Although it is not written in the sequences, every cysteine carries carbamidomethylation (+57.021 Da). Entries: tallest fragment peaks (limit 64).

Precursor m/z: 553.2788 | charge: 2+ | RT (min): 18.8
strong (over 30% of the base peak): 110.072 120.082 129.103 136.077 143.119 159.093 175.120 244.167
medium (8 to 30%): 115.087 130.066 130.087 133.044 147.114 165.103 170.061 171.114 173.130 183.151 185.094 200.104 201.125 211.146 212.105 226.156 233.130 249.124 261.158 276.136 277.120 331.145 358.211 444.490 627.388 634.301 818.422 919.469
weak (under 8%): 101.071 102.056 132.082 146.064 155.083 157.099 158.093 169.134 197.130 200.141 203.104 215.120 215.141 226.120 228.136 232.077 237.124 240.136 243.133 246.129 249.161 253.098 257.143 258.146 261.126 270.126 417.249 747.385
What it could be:
1. WTAICGLER - firm, 99%
Modified residues: only the fixed ones; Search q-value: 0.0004; Precursor neutral mass: 1104.543 Da; Residues whose order the peaks leave open: C5-G6, L7-E8
Peak assignments: 102.056 is imm. E | 133.044 is imm. C(cam) | 158.093 is y1-NH3 | 159.093 is imm. W | 175.120 is y1 | 270.126 is b2-H2O | 417.249 is y3 | 634.301 is y5 | 747.385 is y6 | 818.422 is y7 | 919.469 is y8

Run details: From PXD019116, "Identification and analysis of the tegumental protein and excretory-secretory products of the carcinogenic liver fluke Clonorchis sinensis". Species listed for the study: Rattus norvegicus and Clonorchis sinensis. Sample conditions: time: adult stage. Peptides were produced with trypsin as the protease. Measured on LTQ Orbitrap Elite.